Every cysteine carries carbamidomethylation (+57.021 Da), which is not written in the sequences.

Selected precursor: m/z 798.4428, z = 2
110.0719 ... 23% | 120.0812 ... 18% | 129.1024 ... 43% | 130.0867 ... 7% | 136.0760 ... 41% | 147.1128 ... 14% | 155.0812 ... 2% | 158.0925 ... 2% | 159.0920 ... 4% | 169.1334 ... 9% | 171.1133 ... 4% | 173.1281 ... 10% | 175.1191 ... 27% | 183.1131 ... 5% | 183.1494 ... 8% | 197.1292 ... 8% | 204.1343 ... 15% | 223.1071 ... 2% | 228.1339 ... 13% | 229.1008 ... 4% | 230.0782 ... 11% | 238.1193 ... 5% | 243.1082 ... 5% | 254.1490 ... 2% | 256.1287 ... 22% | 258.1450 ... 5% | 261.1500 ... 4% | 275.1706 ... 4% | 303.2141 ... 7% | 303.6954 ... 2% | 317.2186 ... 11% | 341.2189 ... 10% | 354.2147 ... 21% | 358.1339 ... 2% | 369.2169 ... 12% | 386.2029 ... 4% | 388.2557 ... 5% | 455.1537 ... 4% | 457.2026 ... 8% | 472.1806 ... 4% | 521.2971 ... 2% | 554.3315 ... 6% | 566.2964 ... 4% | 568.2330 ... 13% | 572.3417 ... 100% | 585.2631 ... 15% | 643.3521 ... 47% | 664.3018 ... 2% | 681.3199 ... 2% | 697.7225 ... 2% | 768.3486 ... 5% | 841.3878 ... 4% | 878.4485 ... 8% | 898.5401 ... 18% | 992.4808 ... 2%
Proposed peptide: LNDNQLVGGIPSALGK
Match probability: 99%
Lower-ranked matches: nothing close
Modified residues: none
Molecular formula: C69H118N20O23
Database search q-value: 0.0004
Stretches of unproven order: L1-N2, D3-N4, V7-I10, P11-S12
Assignments: 572.3417: y6, 129.1024: y1-H2O, 256.1287: int PSA, 898.5401: y10, 204.1343: y2, 585.2631: b5, 147.1128: y1, 228.1339: b2, 568.2330: b5-NH3, 317.2186: y3, 341.2189: int QLV, 457.2026: b4, 130.0867: y1-NH3, 554.3315: y6-H2O, 388.2557: y4, 238.1193: int PSA-H2O, 472.1806: int NDNQ, 358.1339: int DNQ, 681.3199: b6-NH3

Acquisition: The origin of the sample is Arabidopsis thaliana. The sample: strain: Col-0; material: roots; treatment: naphthyl acetic acid; dose: 5 µM; time: 3 days after treatment (17 days growth); medium: 0.3x Murashige and Skoog, 1% sucrose, liquid; extract: anti-GFP co-immunoprecipitation of crosslinked microsomes. Proteins were subjected to digestion with trypsin. Analysis was carried out on Q Exactive.